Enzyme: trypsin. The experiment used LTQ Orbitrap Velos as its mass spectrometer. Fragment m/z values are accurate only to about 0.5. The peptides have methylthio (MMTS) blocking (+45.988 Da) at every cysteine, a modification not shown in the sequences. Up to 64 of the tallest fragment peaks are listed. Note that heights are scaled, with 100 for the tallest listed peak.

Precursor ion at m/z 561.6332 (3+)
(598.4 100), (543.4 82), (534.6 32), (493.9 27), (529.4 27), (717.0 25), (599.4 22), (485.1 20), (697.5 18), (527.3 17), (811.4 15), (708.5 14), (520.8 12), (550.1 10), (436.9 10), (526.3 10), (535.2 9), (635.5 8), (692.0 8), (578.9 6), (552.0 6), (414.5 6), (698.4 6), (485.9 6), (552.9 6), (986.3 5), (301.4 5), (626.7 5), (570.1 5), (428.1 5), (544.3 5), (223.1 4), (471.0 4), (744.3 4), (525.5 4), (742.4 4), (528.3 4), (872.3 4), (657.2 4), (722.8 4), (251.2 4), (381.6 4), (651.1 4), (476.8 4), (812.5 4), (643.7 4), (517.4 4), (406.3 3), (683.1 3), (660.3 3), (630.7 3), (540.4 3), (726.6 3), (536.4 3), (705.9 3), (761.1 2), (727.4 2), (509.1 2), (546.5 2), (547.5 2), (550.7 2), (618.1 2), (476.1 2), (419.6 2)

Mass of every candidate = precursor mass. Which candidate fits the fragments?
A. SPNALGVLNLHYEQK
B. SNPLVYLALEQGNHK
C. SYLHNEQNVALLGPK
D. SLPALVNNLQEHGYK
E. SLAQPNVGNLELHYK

The answer is SYLHNEQNVALLGPK, option C. Compare the matched b and y ions: 2 for A, 0 for B, 20 for C, 3 for D and 2 for E.

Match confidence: confident, 99%
Fragment assignments:
223.1 → a2
406.3 → y8 2+
436.9 → b7 2+
485.1 → b8-H2O 2+ or b8-NH3 2+
493.9 → b8 2+
527.3 → y5
528.3 → y5 isotope
534.6 → y10 2+ or b9-H2O 2+
543.4 → b9 2+
578.9 → b10 2+
598.4 → y6
599.4 → y6 isotope
635.5 → b11 2+
660.3 → y12 2+
692.0 → b12 2+
697.5 → y7
698.4 → y7 isotope
717.0 → y13 2+
744.3 → b6
811.4 → y8
812.5 → y8 isotope
872.3 → b7